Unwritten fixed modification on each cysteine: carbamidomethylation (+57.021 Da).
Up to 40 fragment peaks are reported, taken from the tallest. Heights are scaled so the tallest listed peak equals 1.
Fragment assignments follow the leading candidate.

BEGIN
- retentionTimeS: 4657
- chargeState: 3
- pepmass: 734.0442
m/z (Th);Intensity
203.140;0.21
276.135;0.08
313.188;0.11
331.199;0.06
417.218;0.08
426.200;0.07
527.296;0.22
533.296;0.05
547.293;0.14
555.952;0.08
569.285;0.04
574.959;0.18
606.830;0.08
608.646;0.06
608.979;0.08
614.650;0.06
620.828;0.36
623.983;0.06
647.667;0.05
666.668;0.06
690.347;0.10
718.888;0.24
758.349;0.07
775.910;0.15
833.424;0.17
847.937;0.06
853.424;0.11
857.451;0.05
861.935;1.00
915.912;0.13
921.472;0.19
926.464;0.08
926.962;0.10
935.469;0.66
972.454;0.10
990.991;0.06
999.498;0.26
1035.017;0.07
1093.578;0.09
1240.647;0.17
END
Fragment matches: y2 +AL (203.140), y3 +Q (331.199), b5 (527.296), b8 +SKD (857.451), b10 +HV (1093.578), b10++ (547.293), b11 +F (1240.647), b11++ (620.828), b13++ +PV (718.888), b14++ +N (775.910), b15++ +D (833.424), b16++ +G (861.935), b17++ +F (935.469), b18++ +Q (999.498), b19++ +A (1035.017), y3-H2O (313.188), b16-NH3++ (853.424), b17-H2O++ (926.464), b17-NH3++ (926.962), b18-NH3++ (990.991), internal FQ (276.135), internal PVND (426.200)
Call: ARIADSKDHVFPVNDGFQAL (confidence 99%)
Mods: none; Molecular formula: C98H150N28O30; Precursor mass error: +1.6 ppm; Cleavages seen: 11 of 19; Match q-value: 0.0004; Observed mass: 2199.111 Da

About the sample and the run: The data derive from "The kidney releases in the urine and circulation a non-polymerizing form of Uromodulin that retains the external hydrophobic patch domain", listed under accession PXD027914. Material from Homo sapiens was analysed. The digesting enzyme was chymotrypsin. These are HCD spectra.